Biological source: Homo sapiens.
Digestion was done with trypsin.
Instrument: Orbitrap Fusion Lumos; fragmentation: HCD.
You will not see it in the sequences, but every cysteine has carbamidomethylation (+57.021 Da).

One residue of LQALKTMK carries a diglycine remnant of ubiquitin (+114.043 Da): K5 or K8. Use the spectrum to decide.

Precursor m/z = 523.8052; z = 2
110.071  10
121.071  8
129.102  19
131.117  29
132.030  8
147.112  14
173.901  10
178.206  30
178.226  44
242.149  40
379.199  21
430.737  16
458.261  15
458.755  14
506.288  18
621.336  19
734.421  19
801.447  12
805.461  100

K5 fits y1 at 147.112 and y3 at 379.199; the alternative, K8, fails to. The modification resides on K5; written in full, LQALK(+114.04)TMK.

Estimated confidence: 0.99
Fragment assignments:
805.461  y6
242.149  b2
379.199  y3
621.336  y4
734.421  y5
129.102  y1-H2O
458.261  y7-H2O++
147.112  y1